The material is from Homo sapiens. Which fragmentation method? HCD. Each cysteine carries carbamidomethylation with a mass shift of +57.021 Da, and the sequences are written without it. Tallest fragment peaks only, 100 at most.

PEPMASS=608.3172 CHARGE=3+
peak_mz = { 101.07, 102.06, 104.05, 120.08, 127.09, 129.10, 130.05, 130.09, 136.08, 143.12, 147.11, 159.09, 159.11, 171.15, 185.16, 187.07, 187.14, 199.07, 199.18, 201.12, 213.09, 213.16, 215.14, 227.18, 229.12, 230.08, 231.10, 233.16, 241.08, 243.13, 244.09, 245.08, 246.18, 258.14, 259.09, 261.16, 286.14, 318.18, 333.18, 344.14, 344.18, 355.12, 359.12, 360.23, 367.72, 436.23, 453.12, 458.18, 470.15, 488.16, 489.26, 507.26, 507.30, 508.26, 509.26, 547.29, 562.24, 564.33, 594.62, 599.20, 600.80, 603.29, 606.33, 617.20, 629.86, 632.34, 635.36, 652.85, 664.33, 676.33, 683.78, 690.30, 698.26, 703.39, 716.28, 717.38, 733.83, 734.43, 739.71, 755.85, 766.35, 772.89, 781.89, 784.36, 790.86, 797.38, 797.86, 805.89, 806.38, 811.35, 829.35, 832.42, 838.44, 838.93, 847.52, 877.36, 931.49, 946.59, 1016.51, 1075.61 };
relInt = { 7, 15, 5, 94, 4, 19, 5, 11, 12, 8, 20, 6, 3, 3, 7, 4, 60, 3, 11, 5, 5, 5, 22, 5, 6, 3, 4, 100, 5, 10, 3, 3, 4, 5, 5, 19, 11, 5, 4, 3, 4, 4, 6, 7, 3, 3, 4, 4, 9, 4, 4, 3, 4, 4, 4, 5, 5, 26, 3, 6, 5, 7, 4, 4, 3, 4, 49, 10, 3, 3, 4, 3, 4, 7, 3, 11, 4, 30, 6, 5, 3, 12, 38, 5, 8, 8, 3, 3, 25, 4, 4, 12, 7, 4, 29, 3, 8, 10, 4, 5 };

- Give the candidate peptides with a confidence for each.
  * FIEENDEVLVAGFGRK [0.99]

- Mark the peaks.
  m/z 233.16: a2
m/z 120.08: F immonium
m/z 635.36: y6
m/z 781.89: y14^2
m/z 734.43: y7
m/z 847.52: y8
m/z 564.33: y5
m/z 215.14: int. IE-28
m/z 147.11: y1
m/z 261.16: b2
m/z 129.10: y1-18
m/z 102.06: E immonium
m/z 772.89: y14-18^2
m/z 130.09: y1-17
m/z 717.38: y13^2
m/z 946.59: y9
m/z 243.13: int. IE
m/z 652.85: y12^2
m/z 838.44: y15^2
m/z 360.23: y3
m/z 185.16: int. VL-28
m/z 229.12: int. EV
m/z 359.12: int. END
m/z 259.09: int. EE
m/z 201.12: int. EV-28
m/z 241.08: int. EE-18
m/z 318.18: y6^2
m/z 213.16: int. VL
m/z 838.93: b15^2
m/z 507.30: y4
m/z 488.16: int. EEND
m/z 231.10: int. EE-28
m/z 458.18: int. NDEV
m/z 244.09: int. EN
m/z 245.08: int. DE
m/z 344.14: int. DEV
m/z 230.08: int. ND
m/z 367.72: y7^2
m/z 877.36: b7

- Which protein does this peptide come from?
  Small ribosomal subunit protein uS12 (RPS23, P62266), residues 93 to 108.

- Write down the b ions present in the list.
  b2, b7 and b15.

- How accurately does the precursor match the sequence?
  The expected m/z is 608.3160, making the error +2.0 ppm.